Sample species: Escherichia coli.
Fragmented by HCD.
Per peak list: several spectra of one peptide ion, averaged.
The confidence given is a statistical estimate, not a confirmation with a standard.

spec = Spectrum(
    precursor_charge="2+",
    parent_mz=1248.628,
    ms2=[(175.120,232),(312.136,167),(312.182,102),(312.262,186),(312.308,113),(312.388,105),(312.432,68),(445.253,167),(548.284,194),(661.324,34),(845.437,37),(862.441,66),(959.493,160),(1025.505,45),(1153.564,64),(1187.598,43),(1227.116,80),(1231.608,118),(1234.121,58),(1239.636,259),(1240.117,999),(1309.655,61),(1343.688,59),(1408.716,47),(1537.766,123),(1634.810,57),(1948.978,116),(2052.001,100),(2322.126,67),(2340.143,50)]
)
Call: RYVESQVYQGVVENLASEQAAR 0.99
Explained intensity: 75%; Bond coverage: 12 of 21; Protein match: ATP synthase gamma chain (atpG, P0ABA6); Protein positions: 222-243; Protein's organism: Escherichia coli; Residues whose order the peaks leave open: Y2-E4, S5-V7, G10-V11, L15-A16, S17-E18, Q19-A21
Ions assigned:
mz,ion
175.120,y1
445.253,y4
548.284,b4
661.324,y6
845.437,y8
862.441,b7
959.493,y9
1025.505,b8
1153.564,b9
1187.598,y11
1239.636,prec-H2O++
1240.117,prec-NH3++
1309.655,b11
1343.688,y13
1408.716,b12
1537.766,b13
1634.810,y15
1948.978,y18
2052.001,b18
2322.126,b21
2340.143,y21